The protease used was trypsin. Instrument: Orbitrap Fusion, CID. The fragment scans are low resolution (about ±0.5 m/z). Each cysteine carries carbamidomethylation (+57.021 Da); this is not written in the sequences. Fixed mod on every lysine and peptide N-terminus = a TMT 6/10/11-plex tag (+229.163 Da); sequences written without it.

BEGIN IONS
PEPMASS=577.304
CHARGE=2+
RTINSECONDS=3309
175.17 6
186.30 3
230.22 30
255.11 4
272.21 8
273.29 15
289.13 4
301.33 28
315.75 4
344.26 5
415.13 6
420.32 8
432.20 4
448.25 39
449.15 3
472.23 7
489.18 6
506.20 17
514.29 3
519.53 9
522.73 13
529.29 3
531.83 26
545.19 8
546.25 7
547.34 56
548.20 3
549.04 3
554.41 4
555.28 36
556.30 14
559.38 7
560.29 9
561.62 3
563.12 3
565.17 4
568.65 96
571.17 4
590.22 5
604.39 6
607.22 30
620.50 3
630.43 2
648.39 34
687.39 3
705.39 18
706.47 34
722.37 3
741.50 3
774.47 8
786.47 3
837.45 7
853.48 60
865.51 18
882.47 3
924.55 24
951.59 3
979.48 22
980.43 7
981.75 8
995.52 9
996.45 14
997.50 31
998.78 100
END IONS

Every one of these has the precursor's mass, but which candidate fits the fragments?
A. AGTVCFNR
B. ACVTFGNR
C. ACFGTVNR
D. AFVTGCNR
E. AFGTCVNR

Answer D: AFVTGCNR. Matching the b and y ions to the spectrum gives 6 for A, 7 for B, 9 for C, 13 for D and 9 for E.

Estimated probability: 0.99
Labelled peaks: y1 at 175.17, y2 at 289.13, y3 at 449.15, y4 at 506.20, y5 at 607.22, y6 at 706.47, y7 at 853.48, b1 at 301.33, b2 at 448.25, b3 at 547.34, b4 at 648.39, b5 at 705.39, b6 at 865.51, b7 at 979.48, y2-NH3 at 272.21, y3-NH3 at 432.20, y4-NH3 at 489.18, y5-NH3 at 590.22, b3-H2O at 529.29, b4-H2O at 630.43, b5-H2O at 687.39, a1 at 273.29, a2 at 420.32, a6 at 837.45, prec-H2O++ at 568.65, b3 13C at 548.20, b7 13C at 980.43